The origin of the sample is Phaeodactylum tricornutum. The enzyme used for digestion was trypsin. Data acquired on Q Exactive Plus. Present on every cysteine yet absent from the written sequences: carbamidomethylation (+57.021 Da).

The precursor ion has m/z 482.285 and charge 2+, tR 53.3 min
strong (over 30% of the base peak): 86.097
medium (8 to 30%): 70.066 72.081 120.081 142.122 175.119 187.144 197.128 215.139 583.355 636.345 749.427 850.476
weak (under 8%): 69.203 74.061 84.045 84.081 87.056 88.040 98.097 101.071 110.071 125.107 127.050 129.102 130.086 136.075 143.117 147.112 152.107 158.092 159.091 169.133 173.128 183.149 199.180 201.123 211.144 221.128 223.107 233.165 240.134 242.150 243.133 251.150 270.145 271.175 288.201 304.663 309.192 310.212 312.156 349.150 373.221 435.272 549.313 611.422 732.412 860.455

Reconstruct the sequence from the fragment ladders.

For precursor m/z 482.285 and charge 2+: neutral mass 962.555 Da.

With water plus a proton (19.018) as the starting point, the y ladder from the C-terminus reads:
y1 175.119: +156.101 = R
y2 288.201: +113.082 = L/I
y3 435.272: +147.071 = F
y4 549.313: +114.041 = N
y5 636.345: +87.032 = S
y6 749.427: +113.082 = L/I
y7 850.476: +101.049 = T
Between the last y ion and the whole peptide (MH+): 113.09 = L/I

The spectrum is assigned to LTLSNFIR, calculated mass 962.555 Da. The steps do not tell L from I, so the letters chosen there are not shown by the ladders.

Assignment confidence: 99%
Identified fragments: {"86.097": "Imm-L/I", "749.427": "y6", "187.144": "a2", "636.345": "y5", "120.081": "Imm-F", "175.119": "y1", "215.139": "b2", "850.476": "y7", "197.128": "b2-18", "549.313": "y4", "87.056": "Imm-N", "288.201": "y2", "74.061": "Imm-T", "158.092": "y1-17", "201.123": "internal LS", "173.128": "internal LS-28", "349.150": "internal SNF", "271.175": "y2-17", "435.272": "y3", "310.212": "b3-18"}